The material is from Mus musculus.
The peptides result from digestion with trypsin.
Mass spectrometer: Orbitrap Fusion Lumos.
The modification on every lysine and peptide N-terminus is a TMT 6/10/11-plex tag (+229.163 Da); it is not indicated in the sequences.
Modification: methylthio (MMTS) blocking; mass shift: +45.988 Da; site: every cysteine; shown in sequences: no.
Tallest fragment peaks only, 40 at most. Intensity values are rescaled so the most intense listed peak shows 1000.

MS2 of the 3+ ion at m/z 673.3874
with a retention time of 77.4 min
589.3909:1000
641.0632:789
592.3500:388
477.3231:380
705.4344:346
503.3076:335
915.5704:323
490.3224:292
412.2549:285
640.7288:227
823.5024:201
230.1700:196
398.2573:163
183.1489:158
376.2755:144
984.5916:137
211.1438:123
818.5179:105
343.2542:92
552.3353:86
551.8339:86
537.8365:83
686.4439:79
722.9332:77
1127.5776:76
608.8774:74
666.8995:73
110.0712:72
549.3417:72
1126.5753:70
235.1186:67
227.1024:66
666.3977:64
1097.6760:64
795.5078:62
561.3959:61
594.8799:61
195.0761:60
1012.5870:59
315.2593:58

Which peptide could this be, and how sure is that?
IFVPHIS[+79.9663]PLLDTK (99%)

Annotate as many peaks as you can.
376.2755: y1
477.3231: y2
592.3500: y3
705.4344: y4
818.5179: y5
915.5704: y6
343.2542: b1
490.3224: b2
589.3909: b3
686.4439: b4
823.5024: b5
412.2549: b5++
984.5916: y7-H3PO4
1097.6760: y8-H3PO4
549.3417: y8-H3PO4++
666.3977: y10-H3PO4++
503.3076: b7-H3PO4++
551.8339: b8-H3PO4++
315.2593: a1
561.3959: a3
795.5078: a5
640.7288: precursor-H3PO4+++
183.1489: int(PL-CO)
211.1438: int(PL)
235.1186: int(PH)
110.0712: immonium H
230.1700: cleaved tag
552.3353: b8-H3PO4++ isotope
666.8995: y10-H3PO4++ isotope

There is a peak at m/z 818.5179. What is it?
At m/z 818.5179: y5, corresponding to the last 5 residues (LLDTK), charge 1+.

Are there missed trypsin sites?
It has none.

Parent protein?
Secernin-3 (Scrn3, Q3TMH2), residues 311 to 323.

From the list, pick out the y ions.
y1, y2, y3, y4, y5 and y6.